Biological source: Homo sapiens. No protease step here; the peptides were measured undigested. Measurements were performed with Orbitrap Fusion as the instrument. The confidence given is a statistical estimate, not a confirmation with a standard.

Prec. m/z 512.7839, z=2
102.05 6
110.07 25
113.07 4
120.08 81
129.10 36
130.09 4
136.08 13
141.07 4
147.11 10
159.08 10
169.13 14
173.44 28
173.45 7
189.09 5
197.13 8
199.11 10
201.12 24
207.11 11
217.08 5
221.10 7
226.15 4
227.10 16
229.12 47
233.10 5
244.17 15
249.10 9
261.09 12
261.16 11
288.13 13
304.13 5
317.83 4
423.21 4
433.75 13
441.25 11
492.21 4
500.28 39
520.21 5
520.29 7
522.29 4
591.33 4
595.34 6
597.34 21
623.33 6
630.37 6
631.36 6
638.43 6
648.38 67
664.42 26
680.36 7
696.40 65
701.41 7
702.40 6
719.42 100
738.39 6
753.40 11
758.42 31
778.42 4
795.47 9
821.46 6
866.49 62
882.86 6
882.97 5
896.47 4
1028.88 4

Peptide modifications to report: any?
The answer is no.

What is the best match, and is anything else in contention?
GTFAFRTPK
Conf.: 99%
Not ruled out: -

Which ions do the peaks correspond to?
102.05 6 unknown
110.07 25 unknown
113.07 4 unknown
120.08 81 immonium F
129.10 36 y1-H2O
130.09 4 y1-NH3
136.08 13 unknown
141.07 4 b2-H2O
147.11 10 y1
159.08 10 b2
169.13 14 unknown
173.44 28 unknown
173.45 7 unknown
189.09 5 unknown
197.13 8 unknown
199.11 10 TP internal
201.12 24 unknown
207.11 11 unknown
217.08 5 unknown
221.10 7 unknown
226.15 4 y2-H2O
227.10 16 unknown
229.12 47 unknown
233.10 5 unknown
244.17 15 y2
249.10 9 unknown
261.09 12 unknown
261.16 11 unknown
288.13 13 b3-H2O
304.13 5 unknown
317.83 4 unknown
423.21 4 unknown
433.75 13 y7++
441.25 11 unknown
492.21 4 unknown
500.28 39 unknown
520.21 5 unknown
520.29 7 unknown
522.29 4 FAFR internal
591.33 4 unknown
595.34 6 unknown
597.34 21 unknown
623.33 6 unknown
630.37 6 y5-H2O
631.36 6 y5-NH3
638.43 6 unknown
648.38 67 y5
664.42 26 unknown
680.36 7 b6
696.40 65 unknown
701.41 7 y6-H2O
702.40 6 y6-NH3
719.42 100 y6
738.39 6 unknown
753.40 11 unknown
758.42 31 unknown
778.42 4 unknown
795.47 9 unknown
821.46 6 unknown
866.49 62 y7
882.86 6 unknown
882.97 5 unknown
896.47 4 unknown
1028.88 4 unknown

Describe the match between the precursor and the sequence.
m/z (calc) = 512.7824; error = +3.0 ppm.

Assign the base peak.
The signal at m/z 719.42 corresponds to y6, namely the last 6 residues (AFRTPK), charge 1+.

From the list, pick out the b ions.
b2 and b6.